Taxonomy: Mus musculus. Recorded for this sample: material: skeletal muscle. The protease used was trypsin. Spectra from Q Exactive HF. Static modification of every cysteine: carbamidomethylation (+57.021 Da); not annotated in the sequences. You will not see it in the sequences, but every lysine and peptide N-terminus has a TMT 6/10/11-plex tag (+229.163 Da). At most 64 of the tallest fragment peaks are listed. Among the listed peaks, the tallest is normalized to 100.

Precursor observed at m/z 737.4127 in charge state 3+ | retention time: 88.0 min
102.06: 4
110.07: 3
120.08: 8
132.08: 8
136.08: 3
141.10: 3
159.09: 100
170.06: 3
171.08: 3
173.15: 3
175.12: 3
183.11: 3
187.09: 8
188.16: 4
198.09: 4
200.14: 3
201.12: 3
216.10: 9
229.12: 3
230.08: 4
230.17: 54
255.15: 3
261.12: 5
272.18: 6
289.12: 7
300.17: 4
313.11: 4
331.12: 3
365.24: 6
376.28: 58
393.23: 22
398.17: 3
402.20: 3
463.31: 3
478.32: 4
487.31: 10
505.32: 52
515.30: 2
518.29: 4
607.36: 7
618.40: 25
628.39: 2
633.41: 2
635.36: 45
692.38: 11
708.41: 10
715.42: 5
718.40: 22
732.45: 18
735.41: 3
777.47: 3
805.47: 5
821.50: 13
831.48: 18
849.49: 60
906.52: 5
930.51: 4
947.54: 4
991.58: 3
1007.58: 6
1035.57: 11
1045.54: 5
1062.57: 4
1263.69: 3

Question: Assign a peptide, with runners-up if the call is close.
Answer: YLETLWLDNTNLEK
Posterior probability: 0.99

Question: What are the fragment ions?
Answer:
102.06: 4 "imm. E"
110.07: 3 "?"
120.08: 8 "?"
132.08: 8 "?"
136.08: 3 "imm. Y"
141.10: 3 "?"
159.09: 100 "imm. W"
170.06: 3 "?"
171.08: 3 "?"
173.15: 3 "?"
175.12: 3 "?"
183.11: 3 "?"
187.09: 8 "?"
188.16: 4 "?"
198.09: 4 "internal NT-H2O"
200.14: 3 "?"
201.12: 3 "internal LD-CO"
216.10: 9 "internal NT"
229.12: 3 "internal LD"
230.08: 4 "internal DN"
230.17: 54 "cleaved tag"
255.15: 3 "?"
261.12: 5 "?"
272.18: 6 "internal LW-CO"
289.12: 7 "?"
300.17: 4 "internal LW"
313.11: 4 "internal DNT-H2O"
331.12: 3 "internal DNT"
365.24: 6 "a1"
376.28: 58 "y1"
393.23: 22 "b1"
398.17: 3 "?"
402.20: 3 "?"
463.31: 3 "?"
478.32: 4 "a2"
487.31: 10 "y2-H2O"
505.32: 52 "y2"
515.30: 2 "?"
518.29: 4 "?"
607.36: 7 "a3"
618.40: 25 "y3"
628.39: 2 "?"
633.41: 2 "?"
635.36: 45 "b3"
692.38: 11 "?"
708.41: 10 "?"
715.42: 5 "y4-NH3"
718.40: 22 "b4-H2O"
732.45: 18 "y4"
735.41: 3 "?"
777.47: 3 "?"
805.47: 5 "?"
821.50: 13 "a5"
831.48: 18 "b5-H2O"
849.49: 60 "b5"
906.52: 5 "?"
930.51: 4 "y6-NH3"
947.54: 4 "y6"
991.58: 3 "?"
1007.58: 6 "a6"
1035.57: 11 "b6"
1045.54: 5 "y7-NH3"
1062.57: 4 "y7"
1263.69: 3 "b8"

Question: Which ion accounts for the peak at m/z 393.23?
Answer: The peak at m/z 393.23 is the ion b1, which here means the first residue (Y), charge 1+.